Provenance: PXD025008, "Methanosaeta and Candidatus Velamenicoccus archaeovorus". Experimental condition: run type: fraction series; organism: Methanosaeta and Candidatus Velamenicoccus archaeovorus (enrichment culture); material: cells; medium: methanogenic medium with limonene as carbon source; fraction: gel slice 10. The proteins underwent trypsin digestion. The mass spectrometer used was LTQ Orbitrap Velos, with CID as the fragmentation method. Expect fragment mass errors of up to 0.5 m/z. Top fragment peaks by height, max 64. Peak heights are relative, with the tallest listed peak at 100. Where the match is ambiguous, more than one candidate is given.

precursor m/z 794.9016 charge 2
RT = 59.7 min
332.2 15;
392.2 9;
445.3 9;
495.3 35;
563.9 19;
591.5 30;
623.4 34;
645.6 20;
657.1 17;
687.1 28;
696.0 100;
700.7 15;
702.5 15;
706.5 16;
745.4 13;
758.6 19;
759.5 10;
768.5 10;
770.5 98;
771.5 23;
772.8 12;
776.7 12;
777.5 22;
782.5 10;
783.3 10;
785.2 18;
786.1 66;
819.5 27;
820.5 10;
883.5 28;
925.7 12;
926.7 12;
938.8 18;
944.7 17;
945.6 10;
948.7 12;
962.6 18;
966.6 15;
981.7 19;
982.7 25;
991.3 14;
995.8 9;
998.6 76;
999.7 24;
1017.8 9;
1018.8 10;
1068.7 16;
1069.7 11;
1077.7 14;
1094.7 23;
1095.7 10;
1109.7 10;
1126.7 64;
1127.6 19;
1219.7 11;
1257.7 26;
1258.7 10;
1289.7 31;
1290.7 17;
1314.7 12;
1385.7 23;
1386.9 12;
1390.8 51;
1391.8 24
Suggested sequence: VVTYQDIFQYGAGK
Probability: 0.99
Modified residues: none | Share of listed intensity explained: 68% | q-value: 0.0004 | Precursor neutral mass: 1587.789 Da | Residues the ladder does not order: G13-K14
Ion assignments: 696.0 [y12++]; 770.5 [y7]; 998.6 [y9]; 786.1 [prec-H2O++]; 1126.7 [y10]; 1390.8 [y12]; 495.3 [y5]; 623.4 [y6]; 1289.7 [y11]; 591.5 [b5]; 883.5 [y8]; 819.5 [b7]; 1257.7 [b10]; 999.7 [y9 isotope]; 1391.8 [y12 isotope]; 1094.7 [b9]; 771.5 [y7 isotope]; 1385.7 [b12]; 645.6 [y11++]; 563.9 [y10++]; 1127.6 [y10 isotope]; 1290.7 [y11 isotope]; 706.5 [b6]; 332.2 [y4]; 966.6 [b8]; 1314.7 [b11]; 1386.9 [b12 isotope]; 948.7 [b8-H2O]; 1095.7 [b9 isotope]; 1258.7 [b10 isotope]; 820.5 [b7 isotope]; 445.3 [b4-H2O]